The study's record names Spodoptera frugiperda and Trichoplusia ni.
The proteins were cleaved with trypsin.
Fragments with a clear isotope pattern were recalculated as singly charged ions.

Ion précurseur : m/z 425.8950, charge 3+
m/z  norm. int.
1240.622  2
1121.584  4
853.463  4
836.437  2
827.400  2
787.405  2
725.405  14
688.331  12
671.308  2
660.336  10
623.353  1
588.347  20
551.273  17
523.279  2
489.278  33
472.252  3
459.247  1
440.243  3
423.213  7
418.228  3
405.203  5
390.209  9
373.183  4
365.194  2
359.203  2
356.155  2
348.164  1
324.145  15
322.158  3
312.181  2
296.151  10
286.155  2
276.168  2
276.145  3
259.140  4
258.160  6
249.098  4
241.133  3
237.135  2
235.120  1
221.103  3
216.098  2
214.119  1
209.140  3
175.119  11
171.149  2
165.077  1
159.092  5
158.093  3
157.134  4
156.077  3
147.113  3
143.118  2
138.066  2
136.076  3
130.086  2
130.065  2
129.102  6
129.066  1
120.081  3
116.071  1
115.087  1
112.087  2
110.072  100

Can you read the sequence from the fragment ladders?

The neutral mass of the precursor (m/z 425.8950, 3+) is 1274.663 Da.

In the y series, reading runs from the C-terminus and begins at water plus a proton (19.018):
y1 175.119: +156.101 = R
y2 276.168: +101.049 = T
y3 390.209: +114.041 = N
y4 489.278: +99.069 = V
y5 588.347: +99.069 = V
y6 725.405: +137.058 = H
y7 853.463: +128.058 = Q
From the last y ion to the intact peptide (MH+): 422.21 = a stretch of undetermined residues

b series, read from the N-terminus, starting from a proton (1.007):
b2 324.145: +323.138 = a gap (could be H + W, in either order)
b3 423.213: +99.068 = V
b4 551.273: +128.060 = Q
b5 688.331: +137.058 = H
b6 787.405: +99.074 = V

Result: <323.138>VQHVVNTR, incomplete where a mass is shown.

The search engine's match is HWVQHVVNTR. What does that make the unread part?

HW accounts for the 323.138 gap (calc. 323.138).
Peptide mass: 1274.663 Da (calculated).

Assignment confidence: 0.99
Peak assignments:
175.119,y1
276.168,y2
390.209,y3
489.278,y4
588.347,y5
725.405,y6
853.463,y7
324.145,b2
423.213,b3
551.273,b4
688.331,b5
787.405,b6
158.093,y1-NH3
259.140,y2-NH3
373.183,y3-NH3
472.252,y4-NH3
836.437,y7-NH3
418.228,y7-H2O²⁺
1121.584,y9-NH3
405.203,b3-H2O
671.308,b5-NH3
296.151,a2
523.279,a4
660.336,a5
209.140,internal HV-CO
214.119,internal VN
216.098,internal NT
237.135,internal HV
258.160,internal WV-CO
286.155,internal WV
365.194,internal VQH
110.072,imm(H)
112.087,imm(R-NH3)
159.092,imm(W)